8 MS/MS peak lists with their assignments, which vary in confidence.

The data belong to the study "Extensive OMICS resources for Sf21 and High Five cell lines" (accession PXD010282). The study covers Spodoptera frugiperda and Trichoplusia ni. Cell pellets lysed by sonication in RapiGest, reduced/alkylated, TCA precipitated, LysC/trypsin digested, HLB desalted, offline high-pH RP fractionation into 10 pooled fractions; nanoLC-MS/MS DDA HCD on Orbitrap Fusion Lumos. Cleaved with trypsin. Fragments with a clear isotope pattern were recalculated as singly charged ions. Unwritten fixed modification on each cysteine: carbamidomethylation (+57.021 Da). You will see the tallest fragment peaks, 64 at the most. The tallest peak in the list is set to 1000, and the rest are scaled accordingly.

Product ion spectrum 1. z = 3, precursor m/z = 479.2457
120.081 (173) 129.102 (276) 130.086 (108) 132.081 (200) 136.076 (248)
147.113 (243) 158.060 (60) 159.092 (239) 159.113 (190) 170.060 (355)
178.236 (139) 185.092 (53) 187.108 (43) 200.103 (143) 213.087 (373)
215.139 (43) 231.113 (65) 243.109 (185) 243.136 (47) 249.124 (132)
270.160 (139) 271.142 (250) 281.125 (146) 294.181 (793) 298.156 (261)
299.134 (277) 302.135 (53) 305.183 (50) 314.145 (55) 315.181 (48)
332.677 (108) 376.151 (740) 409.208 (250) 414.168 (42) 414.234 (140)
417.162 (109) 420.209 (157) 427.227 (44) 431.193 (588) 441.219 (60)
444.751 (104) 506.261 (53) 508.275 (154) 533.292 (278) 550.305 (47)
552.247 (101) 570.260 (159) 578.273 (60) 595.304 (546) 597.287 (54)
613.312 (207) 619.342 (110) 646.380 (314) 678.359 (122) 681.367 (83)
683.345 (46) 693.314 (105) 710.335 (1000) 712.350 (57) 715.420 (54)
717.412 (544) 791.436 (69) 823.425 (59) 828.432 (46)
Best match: no peptide assigned
Neutral mass: 1434.715 Da

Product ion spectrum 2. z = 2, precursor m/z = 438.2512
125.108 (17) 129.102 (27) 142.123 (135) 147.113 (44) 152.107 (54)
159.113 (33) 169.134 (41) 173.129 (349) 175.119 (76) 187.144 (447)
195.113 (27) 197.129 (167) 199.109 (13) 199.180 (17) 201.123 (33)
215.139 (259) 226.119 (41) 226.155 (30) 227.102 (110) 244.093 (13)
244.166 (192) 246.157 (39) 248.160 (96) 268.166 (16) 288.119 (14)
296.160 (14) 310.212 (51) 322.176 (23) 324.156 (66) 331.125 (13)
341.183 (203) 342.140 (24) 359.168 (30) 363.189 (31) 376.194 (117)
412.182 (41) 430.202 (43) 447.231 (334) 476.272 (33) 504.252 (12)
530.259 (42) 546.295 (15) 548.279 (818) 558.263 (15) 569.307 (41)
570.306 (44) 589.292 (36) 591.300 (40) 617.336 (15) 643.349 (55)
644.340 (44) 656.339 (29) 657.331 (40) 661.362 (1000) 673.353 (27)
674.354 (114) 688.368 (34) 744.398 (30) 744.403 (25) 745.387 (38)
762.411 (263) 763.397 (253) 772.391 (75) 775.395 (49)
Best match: LTLTASNR (98%)
Mods: none | Mass error: +0.7 ppm | Backbone bonds with an ion: 6 of 7 | Protein's organism: Trichoplusia ni | Neutral mass: 874.488 Da
Peak assignments: 175.119 is y1, 187.144 is a2, 197.129 is b2-18, 215.139 is b2, 310.212 is b3-18, 359.168 is y3-17, 376.194 is y3, 430.202 is y4-17, 447.231 is y4, 548.279 is y5, 643.349 is y6-18, 644.340 is y6-17, 661.362 is y6, 744.398 is y7-18, 745.387 is y7-17, 762.411 is y7

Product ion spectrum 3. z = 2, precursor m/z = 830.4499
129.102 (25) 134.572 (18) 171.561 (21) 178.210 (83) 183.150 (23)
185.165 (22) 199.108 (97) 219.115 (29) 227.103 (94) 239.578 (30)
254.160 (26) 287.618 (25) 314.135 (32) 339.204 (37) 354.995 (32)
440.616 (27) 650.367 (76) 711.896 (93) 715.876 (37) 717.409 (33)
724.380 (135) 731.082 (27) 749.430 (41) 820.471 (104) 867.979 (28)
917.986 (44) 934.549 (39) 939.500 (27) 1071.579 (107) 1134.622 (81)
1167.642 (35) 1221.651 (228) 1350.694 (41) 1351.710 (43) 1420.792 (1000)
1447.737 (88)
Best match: unidentified
Neutral mass: 1658.885 Da

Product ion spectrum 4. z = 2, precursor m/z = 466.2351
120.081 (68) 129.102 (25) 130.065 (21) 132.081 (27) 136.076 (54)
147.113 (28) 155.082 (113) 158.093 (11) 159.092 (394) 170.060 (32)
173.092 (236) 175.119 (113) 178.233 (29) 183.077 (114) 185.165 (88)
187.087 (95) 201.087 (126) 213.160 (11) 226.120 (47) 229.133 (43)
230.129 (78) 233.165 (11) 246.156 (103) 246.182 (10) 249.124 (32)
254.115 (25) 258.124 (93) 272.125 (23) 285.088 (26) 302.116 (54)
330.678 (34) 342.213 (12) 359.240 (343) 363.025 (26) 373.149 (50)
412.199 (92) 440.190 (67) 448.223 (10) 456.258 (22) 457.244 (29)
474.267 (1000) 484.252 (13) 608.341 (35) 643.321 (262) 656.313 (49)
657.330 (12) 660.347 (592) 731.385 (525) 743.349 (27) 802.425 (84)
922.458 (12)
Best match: EAAWDLAR (99%)
Mods: none | Mass error: -0.3 ppm | Backbone bonds with an ion: 7 of 7 | Neutral mass: 930.456 Da
Peak assignments: 158.093 is y1-17, 159.092 is W immonium, 173.092 is a2, 175.119 is y1, 183.077 is b2-18, 201.087 is b2, 230.129 is int(AW-28), 246.156 is y2, 254.115 is b3-18, 258.124 is int(AW), 272.125 is b3, 302.116 is int(WD), 330.678 is y5^2+, 342.213 is y3-17, 359.240 is y3, 373.149 is int(AWD), 440.190 is b4-18, 456.258 is y4-18, 457.244 is y4-17, 474.267 is y4, 643.321 is y5-17, 660.347 is y5, 731.385 is y6, 802.425 is y7

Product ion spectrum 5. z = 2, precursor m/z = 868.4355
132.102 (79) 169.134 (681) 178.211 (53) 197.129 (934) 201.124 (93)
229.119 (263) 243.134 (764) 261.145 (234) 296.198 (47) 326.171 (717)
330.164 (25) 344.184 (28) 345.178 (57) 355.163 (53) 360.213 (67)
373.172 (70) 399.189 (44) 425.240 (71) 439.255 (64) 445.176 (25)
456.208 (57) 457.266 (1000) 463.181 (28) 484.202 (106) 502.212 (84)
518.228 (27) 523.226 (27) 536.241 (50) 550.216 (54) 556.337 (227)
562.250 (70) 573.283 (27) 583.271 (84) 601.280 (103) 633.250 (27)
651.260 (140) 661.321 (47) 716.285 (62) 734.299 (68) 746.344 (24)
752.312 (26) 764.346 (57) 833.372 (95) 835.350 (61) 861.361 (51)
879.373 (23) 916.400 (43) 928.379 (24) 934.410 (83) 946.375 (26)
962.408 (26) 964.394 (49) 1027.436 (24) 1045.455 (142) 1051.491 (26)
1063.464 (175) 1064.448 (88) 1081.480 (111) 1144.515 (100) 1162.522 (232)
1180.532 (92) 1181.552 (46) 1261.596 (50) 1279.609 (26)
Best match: unidentified
Neutral mass: 1734.856 Da

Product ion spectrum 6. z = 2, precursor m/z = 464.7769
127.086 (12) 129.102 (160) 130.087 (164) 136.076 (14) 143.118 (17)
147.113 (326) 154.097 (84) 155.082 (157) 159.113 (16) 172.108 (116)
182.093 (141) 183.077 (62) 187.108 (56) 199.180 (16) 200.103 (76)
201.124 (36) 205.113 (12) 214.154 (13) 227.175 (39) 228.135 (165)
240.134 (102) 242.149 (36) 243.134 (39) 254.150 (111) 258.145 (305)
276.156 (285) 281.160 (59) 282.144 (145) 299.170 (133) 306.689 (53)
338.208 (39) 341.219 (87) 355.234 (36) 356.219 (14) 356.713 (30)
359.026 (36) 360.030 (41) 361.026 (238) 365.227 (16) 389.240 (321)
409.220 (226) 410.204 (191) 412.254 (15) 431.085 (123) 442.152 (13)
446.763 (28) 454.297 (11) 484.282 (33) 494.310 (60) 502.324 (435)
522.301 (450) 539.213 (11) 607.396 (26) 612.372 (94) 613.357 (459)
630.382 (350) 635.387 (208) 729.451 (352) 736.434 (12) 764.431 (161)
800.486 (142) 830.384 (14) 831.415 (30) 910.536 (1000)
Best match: QAVQLLEK (99%)
Mods: none | Mass error: +0.3 ppm | Backbone bonds with an ion: 7 of 7 | Protein's organism: Trichoplusia ni | Neutral mass: 927.539 Da
Peak assignments: 129.102 is y1-18, 130.087 is y1-17, 147.113 is y1, 172.108 is a2, 182.093 is b2-18, 183.077 is b2-17, 199.180 is int(LL-28), 200.103 is b2, 214.154 is int(QL-28), 227.175 is int(LL), 228.135 is int(VQ), 242.149 is int(QL), 243.134 is int(LE), 258.145 is y2-18, 276.156 is y2, 281.160 is b3-18, 282.144 is b3-17, 299.170 is b3, 306.689 is y5-18^2+, 338.208 is int(LLE-18), 341.219 is int(VQL), 355.234 is int(QLL), 356.219 is int(LLE), 356.713 is y6-17^2+, 365.227 is y6^2+, 389.240 is y3, 409.220 is b4-18, 410.204 is b4-17, 412.254 is int(AVQL), 502.324 is y4, 522.301 is b5-18, 612.372 is y5-18, 613.357 is y5-17, 630.382 is y5, 635.387 is b6-18, 729.451 is y6, 764.431 is b7-18, 800.486 is y7

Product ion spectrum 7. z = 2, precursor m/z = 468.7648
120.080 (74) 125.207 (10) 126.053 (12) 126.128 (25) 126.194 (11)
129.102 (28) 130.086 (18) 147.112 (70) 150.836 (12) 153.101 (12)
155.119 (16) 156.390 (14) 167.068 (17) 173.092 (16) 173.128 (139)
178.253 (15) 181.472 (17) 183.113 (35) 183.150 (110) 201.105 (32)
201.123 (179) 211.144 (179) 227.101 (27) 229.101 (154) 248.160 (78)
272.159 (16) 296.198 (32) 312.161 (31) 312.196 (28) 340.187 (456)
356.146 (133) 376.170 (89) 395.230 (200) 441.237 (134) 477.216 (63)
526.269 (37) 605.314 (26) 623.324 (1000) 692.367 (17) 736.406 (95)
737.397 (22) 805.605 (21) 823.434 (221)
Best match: LSIPMFTK (99%)
Mods: none | Mass error: +0.0 ppm | Backbone bonds with an ion: 7 of 7 | Neutral mass: 935.515 Da
Peak assignments: 120.080 is F immonium, 129.102 is y1-18, 130.086 is y1-17, 147.112 is y1, 173.128 is a2, 183.113 is b2-18, 183.150 is int(IP-28), 201.105 is int(PM-28), 201.123 is b2, 211.144 is int(IP), 229.101 is int(PM), 248.160 is y2, 296.198 is b3-18, 312.161 is y5^2+, 376.170 is int(PMF), 395.230 is y3, 477.216 is int(PMFT), 526.269 is y4, 605.314 is y5-18, 623.324 is y5, 736.406 is y6, 823.434 is y7

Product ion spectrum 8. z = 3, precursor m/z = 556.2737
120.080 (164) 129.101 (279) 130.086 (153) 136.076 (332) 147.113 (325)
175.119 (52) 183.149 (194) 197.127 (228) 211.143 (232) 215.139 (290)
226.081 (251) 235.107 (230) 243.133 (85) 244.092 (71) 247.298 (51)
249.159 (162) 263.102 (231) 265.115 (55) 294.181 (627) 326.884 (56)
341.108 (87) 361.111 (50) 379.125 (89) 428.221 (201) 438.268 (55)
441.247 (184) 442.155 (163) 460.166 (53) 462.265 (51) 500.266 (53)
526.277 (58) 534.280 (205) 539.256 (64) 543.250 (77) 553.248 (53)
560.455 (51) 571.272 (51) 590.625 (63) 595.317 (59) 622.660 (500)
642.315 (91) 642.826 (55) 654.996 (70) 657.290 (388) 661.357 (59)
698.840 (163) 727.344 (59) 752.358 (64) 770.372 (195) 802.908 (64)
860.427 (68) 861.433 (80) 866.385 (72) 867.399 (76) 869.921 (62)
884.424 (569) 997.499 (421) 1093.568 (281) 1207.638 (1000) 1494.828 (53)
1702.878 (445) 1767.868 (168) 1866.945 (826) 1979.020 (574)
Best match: ENDTPLLNLNDSGHK (99%)
Mods: none | Mass error: +2.1 ppm | Backbone bonds with an ion: 9 of 14 | Protein's organism: Trichoplusia ni | Neutral mass: 1665.799 Da
Peak assignments: 129.101 is y1-18, 130.086 is y1-17, 147.113 is y1, 226.081 is b2-18, 244.092 is b2, 341.108 is b3-18, 428.221 is y4, 438.268 is int(PLLN), 442.155 is b4-18, 460.166 is b4, 543.250 is y5, 595.317 is y11-18^2+, 657.290 is y6, 752.358 is y7-18, 770.372 is y7, 867.399 is y8-17, 884.424 is y8, 997.499 is y9, 1093.568 is y10-17, 1207.638 is y11